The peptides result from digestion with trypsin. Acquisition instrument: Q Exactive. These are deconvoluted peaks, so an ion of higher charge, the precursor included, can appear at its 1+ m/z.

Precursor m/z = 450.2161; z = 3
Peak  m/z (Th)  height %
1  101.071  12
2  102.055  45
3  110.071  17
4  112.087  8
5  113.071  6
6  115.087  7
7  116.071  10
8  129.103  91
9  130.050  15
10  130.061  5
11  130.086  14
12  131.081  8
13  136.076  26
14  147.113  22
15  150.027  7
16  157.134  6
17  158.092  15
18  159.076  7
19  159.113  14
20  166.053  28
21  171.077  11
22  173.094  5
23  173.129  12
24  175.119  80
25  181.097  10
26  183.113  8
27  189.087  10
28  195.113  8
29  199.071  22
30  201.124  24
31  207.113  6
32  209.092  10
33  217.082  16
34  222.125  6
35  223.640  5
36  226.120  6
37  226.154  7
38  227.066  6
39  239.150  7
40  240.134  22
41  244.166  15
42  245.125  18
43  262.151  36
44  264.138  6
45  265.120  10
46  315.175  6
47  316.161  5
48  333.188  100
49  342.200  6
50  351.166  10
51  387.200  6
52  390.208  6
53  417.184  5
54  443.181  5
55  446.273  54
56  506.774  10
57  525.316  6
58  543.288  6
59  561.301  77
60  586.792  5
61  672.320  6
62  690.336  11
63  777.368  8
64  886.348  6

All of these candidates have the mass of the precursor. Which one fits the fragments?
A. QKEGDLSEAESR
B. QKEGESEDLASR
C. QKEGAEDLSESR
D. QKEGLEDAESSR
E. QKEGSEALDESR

B, sequence QKEGESEDLASR.

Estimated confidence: 0.99
Peak labels: {"101.071": "a1", "102.055": "imm(E)", "112.087": "imm(R-NH3)", "131.081": "AS-CO internal", "158.092": "y1-NH3", "159.076": "AS internal", "175.119": "y1", "189.087": "ES-CO internal", "199.071": "ES-H2O internal", "217.082": "ES internal", "223.640": "y4++", "239.150": "b2-H2O", "240.134": "b2-NH3", "245.125": "y2-NH3", "262.151": "y2", "315.175": "y3-H2O", "316.161": "y3-NH3", "333.188": "y3", "443.181": "b8-H2O++", "446.273": "y4", "543.288": "y5-H2O", "561.301": "y5", "690.336": "y6", "777.368": "y7", "886.348": "b8-NH3"}